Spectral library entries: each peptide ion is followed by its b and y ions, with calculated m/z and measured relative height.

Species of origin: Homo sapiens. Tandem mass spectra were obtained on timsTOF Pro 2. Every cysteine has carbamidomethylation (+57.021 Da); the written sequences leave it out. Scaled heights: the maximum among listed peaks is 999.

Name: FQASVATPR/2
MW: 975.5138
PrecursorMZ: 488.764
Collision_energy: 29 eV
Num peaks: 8
272.172 283 y2
347.171 288 b3
373.219 378 y3
444.257 591 y4
543.325 298 y5
630.357 636 y6
701.394 999 y7
829.453 338 y8

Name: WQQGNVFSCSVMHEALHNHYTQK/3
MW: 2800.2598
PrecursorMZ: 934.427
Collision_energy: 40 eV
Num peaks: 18
315.145 661 b2
443.204 560 b3
500.225 641 b4
614.268 412 b5
676.341 324 y5
713.337 439 b6
790.384 702 y6
881.377 999 b15^2+
927.922 277 y15^2+
937.919 155 b16^2+
971.438 756 y16^2+
1044.973 385 y17^2+
1063.470 324 b18^2+
1094.507 290 y18^2+
1151.528 844 y19^2+
1180.039 580 y20^2+
1244.068 763 y21^2+
1308.098 351 y22^2+

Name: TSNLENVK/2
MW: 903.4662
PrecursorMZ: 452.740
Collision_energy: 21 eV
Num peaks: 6
360.224 220 y3
489.267 999 y4
602.351 467 y5
659.299 292 b6
716.394 645 y6
803.426 573 y7

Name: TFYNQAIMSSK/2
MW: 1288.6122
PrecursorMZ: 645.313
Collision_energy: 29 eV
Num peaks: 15
234.145 893 y2
249.123 792 b2
321.177 712 y3
412.187 441 b3
452.217 845 y4
526.230 999 b4
565.301 819 y5
636.339 478 y6
654.288 505 b5
725.325 648 b6
764.397 516 y7
838.409 813 b7
878.440 978 y8
1041.503 707 y9
1056.482 462 b9

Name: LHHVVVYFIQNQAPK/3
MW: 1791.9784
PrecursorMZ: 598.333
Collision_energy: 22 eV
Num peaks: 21
399.727 563 y7^2+
424.742 626 b7^2+
473.261 515 y8^2+
487.278 575 b4
498.277 999 b8^2+
554.793 479 y9^2+
554.819 412 b9^2+
557.304 319 y5
586.346 199 b5
604.327 463 y10^2+
618.848 331 b10^2+
685.363 325 y6
685.414 295 b6
739.899 334 b12^2+
775.417 385 b13^2+
798.447 370 y7
848.478 108 b7
945.515 117 y8
995.546 220 b8
1108.579 367 y9
1108.630 301 b9

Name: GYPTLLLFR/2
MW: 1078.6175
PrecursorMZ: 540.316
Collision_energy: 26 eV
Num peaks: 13
221.092 290 b2
318.145 191 b3
322.187 258 y2
419.193 189 b4
435.271 455 y3
532.277 166 b5
548.355 436 y4
645.361 245 b6
661.440 329 y5
758.445 115 b7
762.487 999 y6
859.540 888 y7
905.513 17 b8

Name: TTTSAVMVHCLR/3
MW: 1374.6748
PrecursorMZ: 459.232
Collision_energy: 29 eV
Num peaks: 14
288.203 265 y2
342.684 48 y5^2+
408.204 490 y6^2+
448.234 402 y3
457.739 249 y7^2+
493.257 431 y8^2+
536.773 445 y9^2+
585.293 999 y4
587.297 24 y10^2+
684.361 402 y5
815.401 544 y6
914.470 179 y7
985.507 147 y8
1072.539 112 y9

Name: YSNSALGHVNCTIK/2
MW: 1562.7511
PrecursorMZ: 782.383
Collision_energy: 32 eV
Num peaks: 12
251.103 613 b2
523.215 524 b5
635.318 624 y5
636.299 999 b6
734.387 718 y6
830.379 320 b8
871.445 579 y7
928.467 591 y8
929.448 420 b9
1041.551 486 y9
1112.588 585 y10
1417.653 304 b13

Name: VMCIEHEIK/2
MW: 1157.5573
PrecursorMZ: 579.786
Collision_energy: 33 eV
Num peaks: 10
231.116 707 b2
391.147 977 b3
504.231 438 b4
526.298 503 y4
655.341 576 y5
768.425 999 y6
899.375 613 b7
928.456 613 y7
1012.459 175 b8
1059.496 204 y8

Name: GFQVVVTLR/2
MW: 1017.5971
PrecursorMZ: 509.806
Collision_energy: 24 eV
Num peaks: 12
205.097 164 b2
288.203 315 y2
333.156 220 b3
389.251 535 y3
432.224 268 b4
488.319 275 y4
531.293 448 b5
587.388 999 y5
630.361 222 b6
686.456 528 y6
731.409 82 b7
814.515 365 y7